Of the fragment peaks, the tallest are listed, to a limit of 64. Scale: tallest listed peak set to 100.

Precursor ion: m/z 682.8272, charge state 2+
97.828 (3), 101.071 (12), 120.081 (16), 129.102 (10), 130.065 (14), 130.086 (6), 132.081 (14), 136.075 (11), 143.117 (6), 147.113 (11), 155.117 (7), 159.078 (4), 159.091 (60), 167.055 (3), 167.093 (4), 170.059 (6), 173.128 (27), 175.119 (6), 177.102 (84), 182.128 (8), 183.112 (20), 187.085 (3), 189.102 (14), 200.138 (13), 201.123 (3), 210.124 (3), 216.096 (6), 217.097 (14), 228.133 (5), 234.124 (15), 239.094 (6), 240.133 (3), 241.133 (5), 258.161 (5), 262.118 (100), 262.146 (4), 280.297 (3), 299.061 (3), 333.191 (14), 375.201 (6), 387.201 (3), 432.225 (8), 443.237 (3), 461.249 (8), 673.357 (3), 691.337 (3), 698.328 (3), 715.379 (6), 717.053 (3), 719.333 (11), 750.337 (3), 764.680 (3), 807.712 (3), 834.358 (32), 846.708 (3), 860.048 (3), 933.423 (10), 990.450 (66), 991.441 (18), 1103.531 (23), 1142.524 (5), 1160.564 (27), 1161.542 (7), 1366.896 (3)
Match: (cam)-FGIGVDEEQWK [moderate]
Fragment ions:
ion	m/z
Imm-Q	101.07
Imm-F	120.08
y1-H2O	129.10
y1-NH3	130.09
y1	147.11
Imm-W	159.09
a1	177.10
int(GIG)	228.13
a2	234.12
b2	262.12
y2	333.19
b3	375.20
b4	432.23
y3-H2O	443.24
y3	461.25
y5	719.33
y6	834.36
y7	933.42
y8	990.45
y9	1103.53
y10	1160.56

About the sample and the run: Species of origin: Flavobacterium johnsoniae. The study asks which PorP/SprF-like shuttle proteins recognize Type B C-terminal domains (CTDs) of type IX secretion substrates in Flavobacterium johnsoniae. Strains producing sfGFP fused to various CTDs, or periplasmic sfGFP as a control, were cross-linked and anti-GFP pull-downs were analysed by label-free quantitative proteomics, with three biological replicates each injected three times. Sample conditions: strain: CJ1827 (streptomycin-resistant derivative of ATCC 17061); material: cell lysate; medium: Casitone Yeast Extract (CYE); extract: anti-GFP co-immunoprecipitation after DSSO cross-linking. The peptides come from proteins digested with trypsin. Data acquired on Q Exactive Plus. The software merged each recognised isotope cluster into one peak at charge 1.